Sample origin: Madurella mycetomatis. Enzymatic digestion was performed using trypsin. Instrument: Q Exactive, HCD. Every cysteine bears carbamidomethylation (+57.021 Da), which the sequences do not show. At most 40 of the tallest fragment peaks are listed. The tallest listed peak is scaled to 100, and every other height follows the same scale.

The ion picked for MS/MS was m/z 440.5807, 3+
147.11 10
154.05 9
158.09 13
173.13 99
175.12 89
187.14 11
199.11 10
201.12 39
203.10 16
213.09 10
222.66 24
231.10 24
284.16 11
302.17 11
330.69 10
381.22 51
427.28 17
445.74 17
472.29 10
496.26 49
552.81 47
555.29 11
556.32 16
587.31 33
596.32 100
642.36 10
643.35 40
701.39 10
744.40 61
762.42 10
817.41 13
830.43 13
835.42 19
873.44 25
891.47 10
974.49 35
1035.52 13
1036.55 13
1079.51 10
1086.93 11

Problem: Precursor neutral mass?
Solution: Evaluating 3 × (m/z − 1.00728) gives 1318.720 Da.

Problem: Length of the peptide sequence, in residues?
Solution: Residues: 11.

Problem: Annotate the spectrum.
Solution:
175.12  y1 +R
222.66  y3^2+ +IR
330.69  y5^2+ +SE
381.22  y6^2+ +T
445.74  y7^2+ +E
496.26  y8^2+ +T
552.81  y9^2+ +L
596.32  y10^2+ +S
158.09  y1-17
427.28  y3-17
556.32  y4-17
642.36  y5-18
643.35  y5-17
744.40  y6-17
873.44  y7-17
974.49  y8-17
587.31  y10-18^2+
199.11  b2-17
173.13  int SL-28
201.12  int SL
203.10  int TE-28
213.09  int TE-18
231.10  int TE
284.16  int SLT-18
302.17  int SLT

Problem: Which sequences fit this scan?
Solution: KSLTETSEIRR
Reliability: 0.99

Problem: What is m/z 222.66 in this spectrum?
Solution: The peak at m/z 222.66 belongs to y3^2+, i.e. the last 3 residues (IRR), charge 2+.

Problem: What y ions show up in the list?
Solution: y1, y3, y5, y6, y7, y8, y9 and y10.

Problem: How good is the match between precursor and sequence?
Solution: Theoretical m/z 440.5808; mass error -0.2 ppm.

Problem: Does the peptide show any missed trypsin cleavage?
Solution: The count is 2, after K1 and R10.